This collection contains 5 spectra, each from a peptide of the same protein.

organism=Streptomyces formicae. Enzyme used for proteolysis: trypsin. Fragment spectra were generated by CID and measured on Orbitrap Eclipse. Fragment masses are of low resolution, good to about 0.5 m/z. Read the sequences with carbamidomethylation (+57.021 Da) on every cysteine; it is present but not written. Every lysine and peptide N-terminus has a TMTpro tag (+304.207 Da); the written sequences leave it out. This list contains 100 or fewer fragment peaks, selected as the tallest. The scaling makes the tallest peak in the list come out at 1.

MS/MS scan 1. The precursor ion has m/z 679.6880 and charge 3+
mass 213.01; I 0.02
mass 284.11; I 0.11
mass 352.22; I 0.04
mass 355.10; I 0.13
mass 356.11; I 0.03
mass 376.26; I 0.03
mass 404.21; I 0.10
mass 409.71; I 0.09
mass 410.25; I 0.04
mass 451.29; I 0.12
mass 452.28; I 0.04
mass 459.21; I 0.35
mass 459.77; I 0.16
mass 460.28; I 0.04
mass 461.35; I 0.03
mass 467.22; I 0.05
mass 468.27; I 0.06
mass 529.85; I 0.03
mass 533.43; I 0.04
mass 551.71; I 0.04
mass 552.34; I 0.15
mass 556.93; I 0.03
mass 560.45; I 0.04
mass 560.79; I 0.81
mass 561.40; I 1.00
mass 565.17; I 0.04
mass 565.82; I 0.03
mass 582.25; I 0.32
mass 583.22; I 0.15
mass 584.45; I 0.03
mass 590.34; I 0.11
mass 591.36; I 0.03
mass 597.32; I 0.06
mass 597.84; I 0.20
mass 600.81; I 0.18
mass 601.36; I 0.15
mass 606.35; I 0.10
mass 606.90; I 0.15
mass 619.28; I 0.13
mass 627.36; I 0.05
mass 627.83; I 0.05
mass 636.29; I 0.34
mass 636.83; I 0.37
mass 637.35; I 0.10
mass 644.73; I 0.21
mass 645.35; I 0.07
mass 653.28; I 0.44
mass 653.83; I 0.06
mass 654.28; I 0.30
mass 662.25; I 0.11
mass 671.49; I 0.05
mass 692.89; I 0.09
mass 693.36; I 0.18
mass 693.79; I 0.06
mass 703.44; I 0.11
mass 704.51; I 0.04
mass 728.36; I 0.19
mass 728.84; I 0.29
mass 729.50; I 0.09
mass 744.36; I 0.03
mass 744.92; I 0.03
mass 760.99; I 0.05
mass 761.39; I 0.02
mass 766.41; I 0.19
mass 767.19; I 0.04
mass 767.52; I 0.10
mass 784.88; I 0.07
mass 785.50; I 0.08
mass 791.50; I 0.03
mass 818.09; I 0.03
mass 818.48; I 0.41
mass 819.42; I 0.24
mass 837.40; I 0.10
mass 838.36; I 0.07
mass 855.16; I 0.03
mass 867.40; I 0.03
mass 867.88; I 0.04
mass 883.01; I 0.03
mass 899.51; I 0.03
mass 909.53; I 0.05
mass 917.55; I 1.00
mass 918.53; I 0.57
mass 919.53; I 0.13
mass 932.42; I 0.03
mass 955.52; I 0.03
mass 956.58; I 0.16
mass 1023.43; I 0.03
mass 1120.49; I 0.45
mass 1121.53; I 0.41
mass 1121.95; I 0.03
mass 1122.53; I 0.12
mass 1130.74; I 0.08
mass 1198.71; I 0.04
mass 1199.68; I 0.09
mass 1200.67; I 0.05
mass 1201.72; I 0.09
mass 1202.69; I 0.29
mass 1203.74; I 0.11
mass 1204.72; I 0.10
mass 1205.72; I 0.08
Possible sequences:
* DLGIDVPDAAIADYER - 0.99
Annotation:
| m/z | ion |
|---|---|
| 467.22 | y3 |
| 582.25 | y4 |
| 653.28 | y5 |
| 766.41 | y6 |
| 837.40 | y7 |
| 1023.43 | y9 |
| 1120.49 | y10 |
| 560.79 | y10 2+ |
| 533.43 | b2 |
| 590.34 | b3 |
| 703.44 | b4 |
| 818.48 | b5 |
| 917.55 | b6 |
| 600.81 | b9 2+ |
| 636.83 | b10 2+ |
| 693.36 | b11 2+ |
| 728.84 | b12 2+ |
| 899.51 | b6-H2O |
| 583.22 | y4 iso1 |
| 591.36 | b3 iso1 |
| 704.51 | b4 iso1 |
| 918.53 | b6 iso1 |

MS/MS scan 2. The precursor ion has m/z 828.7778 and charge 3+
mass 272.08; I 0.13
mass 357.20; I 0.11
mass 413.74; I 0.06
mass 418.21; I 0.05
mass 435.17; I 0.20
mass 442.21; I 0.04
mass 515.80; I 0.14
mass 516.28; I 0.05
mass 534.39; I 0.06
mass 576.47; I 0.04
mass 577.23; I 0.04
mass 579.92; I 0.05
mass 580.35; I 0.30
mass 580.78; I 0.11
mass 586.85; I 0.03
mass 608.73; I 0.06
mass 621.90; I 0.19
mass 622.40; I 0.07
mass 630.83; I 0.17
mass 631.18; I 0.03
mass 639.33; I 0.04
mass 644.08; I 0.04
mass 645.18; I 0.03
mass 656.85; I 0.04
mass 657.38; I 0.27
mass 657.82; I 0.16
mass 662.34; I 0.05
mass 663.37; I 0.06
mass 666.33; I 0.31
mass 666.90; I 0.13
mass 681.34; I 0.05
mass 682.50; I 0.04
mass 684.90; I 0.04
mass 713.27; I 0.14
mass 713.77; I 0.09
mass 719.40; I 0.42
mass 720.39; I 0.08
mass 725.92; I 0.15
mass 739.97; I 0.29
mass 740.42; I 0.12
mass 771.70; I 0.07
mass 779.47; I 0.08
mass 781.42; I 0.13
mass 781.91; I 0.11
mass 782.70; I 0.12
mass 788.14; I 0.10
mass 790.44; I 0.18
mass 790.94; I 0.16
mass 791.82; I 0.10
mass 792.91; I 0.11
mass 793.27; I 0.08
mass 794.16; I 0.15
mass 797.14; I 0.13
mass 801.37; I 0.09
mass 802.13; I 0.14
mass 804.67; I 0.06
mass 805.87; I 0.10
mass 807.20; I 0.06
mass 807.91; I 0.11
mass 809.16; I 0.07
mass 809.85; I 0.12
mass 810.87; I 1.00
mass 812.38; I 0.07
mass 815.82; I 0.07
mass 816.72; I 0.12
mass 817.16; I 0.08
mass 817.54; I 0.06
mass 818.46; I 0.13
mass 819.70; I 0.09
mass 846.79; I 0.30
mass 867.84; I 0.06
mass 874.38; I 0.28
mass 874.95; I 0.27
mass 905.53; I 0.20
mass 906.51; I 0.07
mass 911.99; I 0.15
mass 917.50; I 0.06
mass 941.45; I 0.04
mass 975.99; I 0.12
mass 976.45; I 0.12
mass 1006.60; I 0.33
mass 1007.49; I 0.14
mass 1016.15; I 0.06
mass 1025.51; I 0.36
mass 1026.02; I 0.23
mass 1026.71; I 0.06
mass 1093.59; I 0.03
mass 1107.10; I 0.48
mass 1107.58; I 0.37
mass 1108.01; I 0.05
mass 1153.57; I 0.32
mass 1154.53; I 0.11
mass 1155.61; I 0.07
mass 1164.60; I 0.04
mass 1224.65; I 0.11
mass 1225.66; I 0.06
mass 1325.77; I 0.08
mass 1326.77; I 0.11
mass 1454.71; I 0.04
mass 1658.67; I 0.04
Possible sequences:
* IASHLGFETAFTSVGQVYPR - 0.99
Annotation:
| m/z | ion |
|---|---|
| 272.08 | y2 |
| 435.17 | y3 |
| 534.39 | y4 |
| 662.34 | y5 |
| 719.40 | y6 |
| 818.46 | y7 |
| 905.53 | y8 |
| 1006.60 | y9 |
| 1153.57 | y10 |
| 577.23 | y10 2+ |
| 1224.65 | y11 |
| 1325.77 | y12 |
| 663.37 | y12 2+ |
| 1454.71 | y13 |
| 801.37 | y14 2+ |
| 576.47 | b3 |
| 357.20 | b4 2+ |
| 413.74 | b5 2+ |
| 442.21 | b6 2+ |
| 515.80 | b7 2+ |
| 580.35 | b8 2+ |
| 630.83 | b9 2+ |
| 739.97 | b11 2+ |
| 790.44 | b12 2+ |
| 911.99 | b15 2+ |
| 976.45 | b16 2+ |
| 1025.51 | b17 2+ |
| 1107.10 | b18 2+ |
| 657.38 | b10-H2O 2+ |
| 781.42 | b12-H2O 2+ |
| 666.33 | b10 2+ or y18 3+ |
| 720.39 | y6 iso1 |
| 906.51 | y8 iso1 |
| 1007.49 | y9 iso1 |
| 1154.53 | y10 iso1 |
| 1225.66 | y11 iso1 |

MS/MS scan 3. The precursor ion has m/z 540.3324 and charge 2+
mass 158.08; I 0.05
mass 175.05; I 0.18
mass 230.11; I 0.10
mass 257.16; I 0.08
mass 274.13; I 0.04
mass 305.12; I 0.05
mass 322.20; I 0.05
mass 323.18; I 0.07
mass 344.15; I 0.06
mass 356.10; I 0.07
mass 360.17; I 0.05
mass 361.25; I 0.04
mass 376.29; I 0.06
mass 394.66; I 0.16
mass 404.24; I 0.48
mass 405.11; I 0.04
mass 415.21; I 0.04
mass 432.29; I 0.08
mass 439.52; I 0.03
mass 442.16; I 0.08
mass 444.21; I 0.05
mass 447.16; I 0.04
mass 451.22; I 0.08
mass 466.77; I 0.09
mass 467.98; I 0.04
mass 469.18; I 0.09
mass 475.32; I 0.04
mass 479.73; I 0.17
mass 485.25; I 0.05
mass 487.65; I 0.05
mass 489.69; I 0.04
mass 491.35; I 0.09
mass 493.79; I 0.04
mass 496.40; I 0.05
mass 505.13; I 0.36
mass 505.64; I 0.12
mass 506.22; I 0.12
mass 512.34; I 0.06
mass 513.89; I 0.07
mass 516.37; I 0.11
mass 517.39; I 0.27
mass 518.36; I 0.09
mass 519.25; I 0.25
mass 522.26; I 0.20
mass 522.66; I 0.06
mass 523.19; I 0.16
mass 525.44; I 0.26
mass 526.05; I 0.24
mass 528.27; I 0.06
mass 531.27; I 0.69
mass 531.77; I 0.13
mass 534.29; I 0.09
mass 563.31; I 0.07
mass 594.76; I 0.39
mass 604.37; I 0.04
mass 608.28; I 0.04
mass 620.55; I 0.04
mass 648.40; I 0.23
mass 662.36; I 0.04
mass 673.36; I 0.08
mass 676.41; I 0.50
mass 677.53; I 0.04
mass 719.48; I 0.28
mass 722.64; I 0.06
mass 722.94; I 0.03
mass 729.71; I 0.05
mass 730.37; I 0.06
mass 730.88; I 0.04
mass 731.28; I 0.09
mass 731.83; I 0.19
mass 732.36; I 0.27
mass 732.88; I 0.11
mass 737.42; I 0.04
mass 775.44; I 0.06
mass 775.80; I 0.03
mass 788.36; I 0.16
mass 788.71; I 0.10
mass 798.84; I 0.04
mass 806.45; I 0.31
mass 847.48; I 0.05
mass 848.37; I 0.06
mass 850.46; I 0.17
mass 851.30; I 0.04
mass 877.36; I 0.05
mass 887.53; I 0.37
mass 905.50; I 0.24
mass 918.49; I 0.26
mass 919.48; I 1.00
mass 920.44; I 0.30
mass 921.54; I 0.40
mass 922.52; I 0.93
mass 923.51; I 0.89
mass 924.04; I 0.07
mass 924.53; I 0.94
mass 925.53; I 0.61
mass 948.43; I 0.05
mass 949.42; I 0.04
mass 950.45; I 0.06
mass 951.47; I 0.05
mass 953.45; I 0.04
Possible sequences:
* VLMASVR - 0.99
Annotation:
| m/z | ion |
|---|---|
| 175.05 | y1 |
| 274.13 | y2 |
| 361.25 | y3 |
| 432.29 | y4 |
| 563.31 | y5 |
| 676.41 | y6 |
| 404.24 | b1 |
| 517.39 | b2 |
| 648.40 | b3 |
| 719.48 | b4 |
| 806.45 | b5 |
| 905.50 | b6 |
| 158.08 | y1-NH3 |
| 257.16 | y2-NH3 |
| 344.15 | y3-NH3 |
| 415.21 | y4-NH3 |
| 887.53 | b6-H2O |
| 376.29 | a1 |
| 531.27 | prec-H2O 2+ |
| 405.11 | b1 iso1 |
| 518.36 | b2 iso1 |
| 677.53 | y6 iso1 |

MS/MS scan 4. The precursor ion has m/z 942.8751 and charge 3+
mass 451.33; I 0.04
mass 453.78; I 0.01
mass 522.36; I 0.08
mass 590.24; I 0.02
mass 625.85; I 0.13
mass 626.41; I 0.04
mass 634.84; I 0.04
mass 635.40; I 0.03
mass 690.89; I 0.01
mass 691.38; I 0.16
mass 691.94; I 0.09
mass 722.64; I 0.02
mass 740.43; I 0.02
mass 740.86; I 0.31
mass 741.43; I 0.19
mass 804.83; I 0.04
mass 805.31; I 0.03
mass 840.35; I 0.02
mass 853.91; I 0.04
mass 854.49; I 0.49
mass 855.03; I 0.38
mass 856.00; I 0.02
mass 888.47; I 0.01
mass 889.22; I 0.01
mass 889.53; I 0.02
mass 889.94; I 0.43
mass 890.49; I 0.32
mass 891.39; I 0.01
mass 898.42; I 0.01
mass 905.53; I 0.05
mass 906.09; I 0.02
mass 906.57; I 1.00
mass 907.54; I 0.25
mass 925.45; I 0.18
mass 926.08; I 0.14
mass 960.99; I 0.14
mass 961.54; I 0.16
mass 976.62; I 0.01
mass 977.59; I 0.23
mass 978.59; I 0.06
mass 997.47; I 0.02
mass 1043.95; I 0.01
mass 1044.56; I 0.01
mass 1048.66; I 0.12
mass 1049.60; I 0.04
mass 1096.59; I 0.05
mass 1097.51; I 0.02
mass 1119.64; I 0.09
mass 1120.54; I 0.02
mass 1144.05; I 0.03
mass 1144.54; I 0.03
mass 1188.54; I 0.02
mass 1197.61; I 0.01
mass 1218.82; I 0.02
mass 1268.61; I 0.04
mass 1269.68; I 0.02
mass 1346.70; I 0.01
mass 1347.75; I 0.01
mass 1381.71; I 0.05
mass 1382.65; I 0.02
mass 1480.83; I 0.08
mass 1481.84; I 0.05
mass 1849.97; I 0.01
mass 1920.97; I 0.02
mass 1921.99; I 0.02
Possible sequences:
* SLDYDVVTALVQVAAAPSSIAK - 0.99
Annotation:
| m/z | ion |
|---|---|
| 451.33 | y1 |
| 522.36 | y2 |
| 635.40 | y3 |
| 906.57 | y6 |
| 977.59 | y7 |
| 1048.66 | y8 |
| 1119.64 | y9 |
| 898.42 | b5 |
| 997.47 | b6 |
| 1096.59 | b7 |
| 1197.61 | b8 |
| 1268.61 | b9 |
| 634.84 | b9 2+ |
| 1381.71 | b10 |
| 691.38 | b10 2+ |
| 1480.83 | b11 |
| 740.86 | b11 2+ |
| 804.83 | b12 2+ |
| 854.49 | b13 2+ |
| 889.94 | b14 2+ |
| 925.45 | b15 2+ |
| 960.99 | b16 2+ |
| 625.85 | b9-H2O 2+ |
| 1144.05 | b20-H2O 2+ |
| 907.54 | y6 iso1 |
| 978.59 | y7 iso1 |
| 1049.60 | y8 iso1 |
| 1097.51 | b7 iso1 |
| 1120.54 | y9 iso1 |
| 1269.68 | b9 iso1 |
| 1382.65 | b10 iso1 |
| 1481.84 | b11 iso1 |

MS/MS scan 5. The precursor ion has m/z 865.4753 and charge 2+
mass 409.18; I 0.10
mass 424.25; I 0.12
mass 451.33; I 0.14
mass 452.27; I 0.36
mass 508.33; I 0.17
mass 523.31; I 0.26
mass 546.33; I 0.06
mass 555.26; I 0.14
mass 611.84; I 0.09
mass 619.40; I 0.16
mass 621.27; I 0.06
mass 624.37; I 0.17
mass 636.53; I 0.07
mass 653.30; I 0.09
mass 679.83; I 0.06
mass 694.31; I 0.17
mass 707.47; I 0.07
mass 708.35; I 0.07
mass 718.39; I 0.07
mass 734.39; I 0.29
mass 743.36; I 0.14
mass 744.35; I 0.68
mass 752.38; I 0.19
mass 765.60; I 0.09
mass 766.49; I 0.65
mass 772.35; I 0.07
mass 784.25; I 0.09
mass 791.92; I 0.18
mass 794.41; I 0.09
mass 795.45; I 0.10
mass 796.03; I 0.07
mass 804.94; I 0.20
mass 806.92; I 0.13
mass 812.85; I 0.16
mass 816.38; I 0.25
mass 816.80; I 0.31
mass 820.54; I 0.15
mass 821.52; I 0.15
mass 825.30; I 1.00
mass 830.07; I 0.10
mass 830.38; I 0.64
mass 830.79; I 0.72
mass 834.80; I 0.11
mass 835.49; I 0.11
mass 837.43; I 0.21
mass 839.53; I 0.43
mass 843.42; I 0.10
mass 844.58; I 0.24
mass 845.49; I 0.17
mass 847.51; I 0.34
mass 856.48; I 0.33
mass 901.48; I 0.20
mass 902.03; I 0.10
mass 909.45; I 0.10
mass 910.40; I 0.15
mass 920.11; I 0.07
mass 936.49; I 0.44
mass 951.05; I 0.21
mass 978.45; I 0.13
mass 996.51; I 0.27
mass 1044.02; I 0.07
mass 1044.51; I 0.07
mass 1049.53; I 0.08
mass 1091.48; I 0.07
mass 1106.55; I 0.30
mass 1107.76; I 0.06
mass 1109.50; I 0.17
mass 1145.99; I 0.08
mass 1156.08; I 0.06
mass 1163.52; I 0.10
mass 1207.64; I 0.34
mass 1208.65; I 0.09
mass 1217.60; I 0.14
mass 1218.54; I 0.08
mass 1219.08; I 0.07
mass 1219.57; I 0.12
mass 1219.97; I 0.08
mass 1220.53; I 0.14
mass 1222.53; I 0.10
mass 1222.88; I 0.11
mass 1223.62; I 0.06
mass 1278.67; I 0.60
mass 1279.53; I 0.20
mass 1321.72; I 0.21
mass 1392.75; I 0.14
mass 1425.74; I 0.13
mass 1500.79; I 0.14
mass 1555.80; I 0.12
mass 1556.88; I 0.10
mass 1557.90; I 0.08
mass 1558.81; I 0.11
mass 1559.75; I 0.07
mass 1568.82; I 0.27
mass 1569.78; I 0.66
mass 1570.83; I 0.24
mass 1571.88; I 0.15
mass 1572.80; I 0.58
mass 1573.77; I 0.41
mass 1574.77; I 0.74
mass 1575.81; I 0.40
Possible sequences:
* FATGADELLVAYR - 0.99
Annotation:
| m/z | ion |
|---|---|
| 409.18 | y3 |
| 508.33 | y4 |
| 621.27 | y5 |
| 1049.53 | y9 |
| 1106.55 | y10 |
| 1207.64 | y11 |
| 1278.67 | y12 |
| 452.27 | b1 |
| 523.31 | b2 |
| 624.37 | b3 |
| 752.38 | b5 |
| 996.51 | b7 |
| 1109.50 | b8 |
| 1222.53 | b9 |
| 1321.72 | b10 |
| 1392.75 | b11 |
| 1555.80 | b12 |
| 1091.48 | b8-H2O |
| 424.25 | a1 |
| 653.30 | a4 |
| 734.39 | b5-H2O or y6 |
| 978.45 | y8 or b7-H2O |
| 856.48 | prec-H2O 2+ |
| 1208.65 | y11 iso1 |
| 1279.53 | y12 iso1 |
| 1556.88 | b12 iso1 |

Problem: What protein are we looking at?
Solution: Adenylosuccinate lyase (KY5_0401, A0A291Q115).

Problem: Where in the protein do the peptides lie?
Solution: DLGIDVPDAAIADYER (51-66), FATGADELLVAYR (169-181), IASHLGFETAFTSVGQVYPR (223-242), SLDYDVVTALVQVAAAPSSIAK (243-264), VLMASVR (382-388).

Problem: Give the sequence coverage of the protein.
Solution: They cover 16% of the protein, 78 of its 482 residues.